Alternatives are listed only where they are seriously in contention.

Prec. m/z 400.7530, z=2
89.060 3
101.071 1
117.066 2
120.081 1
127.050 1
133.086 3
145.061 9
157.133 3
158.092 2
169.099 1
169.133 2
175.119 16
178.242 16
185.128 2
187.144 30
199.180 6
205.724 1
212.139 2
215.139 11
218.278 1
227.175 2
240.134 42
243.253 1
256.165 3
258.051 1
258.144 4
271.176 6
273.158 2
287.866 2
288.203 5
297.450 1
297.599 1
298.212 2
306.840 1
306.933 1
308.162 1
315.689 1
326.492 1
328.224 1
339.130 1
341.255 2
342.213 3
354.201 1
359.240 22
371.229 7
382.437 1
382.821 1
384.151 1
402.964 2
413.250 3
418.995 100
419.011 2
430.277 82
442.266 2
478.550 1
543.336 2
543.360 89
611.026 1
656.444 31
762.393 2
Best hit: [+43.0058]-TLLAAIR, 90%
Formula: C35H65N11O10
Calculated mass: 799.4916 Da
Error: -0.2 ppm
Explained intensity: 63%
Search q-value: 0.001
Neutral mass: 799.491 Da
Stretches of unproven order: none
Peak identities: 117.066 (a1), 145.061 (b1), 157.133 (internal-LA-CO), 158.092 (y1-NH3), 175.119 (y1), 185.128 (internal-LA), 199.180 (internal-LL-CO), 227.175 (internal-LL), 240.134 (b2-H2O), 256.165 (internal-LAA), 258.144 (b2), 271.176 (y2-NH3), 288.203 (y2), 298.212 (internal-LLA), 342.213 (y3-NH3), 359.240 (y3), 371.229 (b3), 413.250 (y4-NH3), 430.277 (y4), 442.266 (b4), 543.360 (y5), 656.444 (y6)

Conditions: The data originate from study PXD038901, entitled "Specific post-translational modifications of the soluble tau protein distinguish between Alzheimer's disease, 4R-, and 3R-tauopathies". This one is from Homo sapiens. Conditions of this sample: material: post mortem brain cortex. The peptides result from digestion with trypsin. Data were collected with HCD fragmentation on Orbitrap Fusion Lumos.